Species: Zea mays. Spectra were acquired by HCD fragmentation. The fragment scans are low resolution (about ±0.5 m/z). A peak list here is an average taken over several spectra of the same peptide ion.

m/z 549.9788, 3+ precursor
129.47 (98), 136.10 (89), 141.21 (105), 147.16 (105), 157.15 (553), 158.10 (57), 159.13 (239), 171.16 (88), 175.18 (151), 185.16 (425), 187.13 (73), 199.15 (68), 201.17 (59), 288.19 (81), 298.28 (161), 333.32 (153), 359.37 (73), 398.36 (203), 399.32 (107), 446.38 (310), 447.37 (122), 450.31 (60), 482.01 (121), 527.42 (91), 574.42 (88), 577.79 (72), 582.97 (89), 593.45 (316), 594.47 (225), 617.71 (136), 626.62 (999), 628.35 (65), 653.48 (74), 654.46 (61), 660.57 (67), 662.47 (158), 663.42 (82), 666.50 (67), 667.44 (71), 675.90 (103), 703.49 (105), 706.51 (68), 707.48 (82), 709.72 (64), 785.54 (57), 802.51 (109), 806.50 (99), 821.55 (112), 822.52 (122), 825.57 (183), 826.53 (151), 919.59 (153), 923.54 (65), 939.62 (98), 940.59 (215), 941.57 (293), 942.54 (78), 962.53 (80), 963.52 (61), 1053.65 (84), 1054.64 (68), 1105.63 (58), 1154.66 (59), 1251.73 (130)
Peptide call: AILVPTNHVEQLWK (prob. 99%)
Chemical formula: C77H122N20O20 | Monoisotopic mass: 1646.9144 Da | Explained intensity: 47% | Backbone bonds with an ion: 12 of 13
Peak annotations: 626.62 y10^2; 157.15 a2; 185.16 b2; 446.38 y3; 159.13 imm W; 298.28 b3; 333.32 y2; 1251.73 y10; 447.37 y3 isotope; 802.51 y6; 147.16 y1; 703.49 y5; 675.90 y11^2; 939.62 y7; 527.42 y8^2; 574.42 y4; 1053.65 y8; 577.79 y9^2; 1054.64 y8 isotope; 1154.66 y9; 785.54 y6-NH3